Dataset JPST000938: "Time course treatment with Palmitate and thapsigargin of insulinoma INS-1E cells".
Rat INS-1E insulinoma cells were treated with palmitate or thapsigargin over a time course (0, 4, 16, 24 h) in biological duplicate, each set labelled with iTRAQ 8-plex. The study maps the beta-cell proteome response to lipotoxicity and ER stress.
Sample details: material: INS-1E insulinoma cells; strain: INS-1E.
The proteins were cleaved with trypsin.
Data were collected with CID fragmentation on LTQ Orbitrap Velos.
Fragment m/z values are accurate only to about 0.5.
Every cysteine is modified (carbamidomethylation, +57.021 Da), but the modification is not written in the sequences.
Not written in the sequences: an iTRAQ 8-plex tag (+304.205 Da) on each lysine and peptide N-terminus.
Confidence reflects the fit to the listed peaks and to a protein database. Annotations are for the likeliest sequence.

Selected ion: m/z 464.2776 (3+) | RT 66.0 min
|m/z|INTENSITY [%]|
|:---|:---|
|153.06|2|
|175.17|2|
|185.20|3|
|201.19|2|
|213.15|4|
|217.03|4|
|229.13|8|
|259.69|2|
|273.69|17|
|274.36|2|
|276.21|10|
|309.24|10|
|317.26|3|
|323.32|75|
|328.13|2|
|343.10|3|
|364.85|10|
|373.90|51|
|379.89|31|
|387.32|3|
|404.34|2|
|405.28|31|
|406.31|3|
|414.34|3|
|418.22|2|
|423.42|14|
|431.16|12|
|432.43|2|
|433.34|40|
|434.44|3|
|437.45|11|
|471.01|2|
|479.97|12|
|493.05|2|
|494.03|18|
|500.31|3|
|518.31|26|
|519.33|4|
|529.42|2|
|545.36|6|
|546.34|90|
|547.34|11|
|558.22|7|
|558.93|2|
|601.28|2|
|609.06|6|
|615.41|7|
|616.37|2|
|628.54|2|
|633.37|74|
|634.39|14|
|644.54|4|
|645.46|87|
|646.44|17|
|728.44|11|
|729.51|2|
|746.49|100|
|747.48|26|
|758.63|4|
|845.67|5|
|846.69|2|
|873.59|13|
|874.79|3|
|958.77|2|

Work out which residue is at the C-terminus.
Arginine, i.e. R.

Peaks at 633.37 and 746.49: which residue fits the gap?
The gap comes to 113.12. The residue that fits is leucine or isoleucine (L/I), residue mass 113.08.

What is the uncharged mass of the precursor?
Neutral mass: 1389.811 Da; formula: (m/z − 1.00728) × 3.

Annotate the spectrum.
175.17	y1
259.69	y4++
273.69	b2++
276.21	y2
317.26	y5++
323.32	b3++
364.85	y6-H2O++
373.90	y6++
379.89	b4++
387.32	y3-H2O
405.28	y3
406.31	y3 iso1
414.34	y7-H2O++
423.42	y7++
433.34	b1
434.44	b1 iso1
437.45	b5++
479.97	y8++
494.03	b6++
500.31	y4-H2O
518.31	y4
519.33	y4 iso1
546.34	b2
547.34	b2 iso1
609.06	b8++
633.37	y5
634.39	y5 iso1
645.46	b3
646.44	b3 iso1
728.44	y6-H2O
729.51	y6-H2O iso1
746.49	y6
747.48	y6 iso1
758.63	b4
873.59	b5
874.79	b5 iso1

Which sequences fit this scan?
QLVIDLETR, very high

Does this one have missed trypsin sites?
No, none.

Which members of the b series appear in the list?
b1, b2, b3, b4, b5, b6 and b8.

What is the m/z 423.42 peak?
The peak at m/z 423.42 comes from y7++, that is, the last 7 residues (VIDLETR), charge 2+.

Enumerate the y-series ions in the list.
y1, y2, y3, y4, y5, y6, y7 and y8.